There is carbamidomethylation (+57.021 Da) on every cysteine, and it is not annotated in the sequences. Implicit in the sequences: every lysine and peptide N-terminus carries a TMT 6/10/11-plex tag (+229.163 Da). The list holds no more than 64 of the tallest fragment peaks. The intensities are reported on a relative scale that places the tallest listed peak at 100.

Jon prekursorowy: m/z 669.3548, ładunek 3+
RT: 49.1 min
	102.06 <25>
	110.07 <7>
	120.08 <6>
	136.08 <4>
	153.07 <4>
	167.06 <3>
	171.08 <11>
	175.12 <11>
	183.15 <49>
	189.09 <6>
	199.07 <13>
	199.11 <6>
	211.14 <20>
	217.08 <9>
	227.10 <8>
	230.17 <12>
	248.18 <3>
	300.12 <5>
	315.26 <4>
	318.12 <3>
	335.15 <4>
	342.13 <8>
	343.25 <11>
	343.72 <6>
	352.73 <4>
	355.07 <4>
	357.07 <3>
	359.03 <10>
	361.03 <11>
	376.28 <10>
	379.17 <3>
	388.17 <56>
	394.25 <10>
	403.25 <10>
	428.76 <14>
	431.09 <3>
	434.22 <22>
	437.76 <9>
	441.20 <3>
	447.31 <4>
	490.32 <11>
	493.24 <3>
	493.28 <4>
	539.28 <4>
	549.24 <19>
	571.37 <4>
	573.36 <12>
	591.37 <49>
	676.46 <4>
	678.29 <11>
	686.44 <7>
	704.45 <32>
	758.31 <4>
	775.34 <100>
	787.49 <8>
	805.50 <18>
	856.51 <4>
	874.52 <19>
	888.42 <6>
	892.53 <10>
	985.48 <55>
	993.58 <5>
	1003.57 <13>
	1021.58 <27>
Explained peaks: y1 at 175.12; y2 at 335.15; y3 at 434.22; y4 at 549.24; y5 at 678.29; y6 at 775.34; y6++ at 388.17; y7 at 888.42; y8 at 985.48; y8++ at 493.24; b1 at 343.25; b2 at 490.32; b3 at 591.37; b4 at 704.45; b5 at 805.50; b6 at 892.53; b7 at 1021.58; y2-NH3 at 318.12; y6-NH3 at 758.31; y6-H2O++ at 379.17; b3-H2O at 573.36; b4-H2O at 686.44; b5-H2O at 787.49; b6-H2O at 874.52; b7-H2O at 1003.57; a1 at 315.26; a4 at 676.46; a7 at 993.58; int(TS-H2O) at 171.08; int(PL-CO) at 183.15; int(TS) at 189.09; int(SE-H2O) at 199.07; int(EP-CO) at 199.11; int(PL) at 211.14; int(SE) at 217.08; int(EP) at 227.10; int(PED) at 342.13; int(PEDV) at 441.20; imm(E) at 102.06; imm(F) at 120.08; tag ion at 230.17
Sequence: IFTITSEPLPEDVCR (0.99)
PTMs: only the fixed ones; Monoisotopic mass: 2005.0393 Da; Share of listed intensity explained: 83%; Measured neutral mass: 2005.043 Da; Order not shown by the fragments: none

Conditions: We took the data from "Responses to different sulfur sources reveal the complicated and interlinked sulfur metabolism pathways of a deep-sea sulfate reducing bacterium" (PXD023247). Taxonomy: Oceanidesulfovibrio marinus. Sample details: run type: fraction series; strain: CS1; material: cells. The protease used was trypsin. MS/MS on Q Exactive Plus, fragmentation by HCD.